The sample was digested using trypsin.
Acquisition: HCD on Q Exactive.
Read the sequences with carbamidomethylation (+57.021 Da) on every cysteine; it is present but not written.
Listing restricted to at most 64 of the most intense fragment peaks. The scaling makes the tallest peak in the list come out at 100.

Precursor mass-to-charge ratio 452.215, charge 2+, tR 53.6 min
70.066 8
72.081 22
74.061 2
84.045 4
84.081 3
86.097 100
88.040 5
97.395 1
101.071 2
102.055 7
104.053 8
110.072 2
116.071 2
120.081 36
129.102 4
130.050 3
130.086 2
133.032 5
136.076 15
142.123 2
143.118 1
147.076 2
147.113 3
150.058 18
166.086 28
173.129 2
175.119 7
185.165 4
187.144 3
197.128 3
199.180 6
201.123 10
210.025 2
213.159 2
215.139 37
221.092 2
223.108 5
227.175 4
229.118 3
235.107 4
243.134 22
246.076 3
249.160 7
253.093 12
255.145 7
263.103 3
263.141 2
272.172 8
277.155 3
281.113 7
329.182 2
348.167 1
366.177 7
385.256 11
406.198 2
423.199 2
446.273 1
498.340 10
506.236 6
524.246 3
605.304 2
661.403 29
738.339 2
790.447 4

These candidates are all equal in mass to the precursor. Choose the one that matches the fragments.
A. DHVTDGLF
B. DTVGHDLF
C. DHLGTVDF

Answer: C
Matched fragment ions of the b and y series: 3 for A, 2 for B and 7 for C.

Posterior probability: 0.99
Fragment annotation: 72.081: imm. V | 74.061: imm. T | 86.097: imm. L/I | 88.040: a1 | 110.072: imm. H | 120.081: imm. F | 166.086: y1 | 173.129: TV-CO internal | 201.123: TV internal | 253.093: b2 | 263.103: y2-H2O | 281.113: y2 | 348.167: b3-H2O | 366.177: b3 | 423.199: b4 | 506.236: b5-H2O | 524.246: b5 | 605.304: b6-H2O | 738.339: b7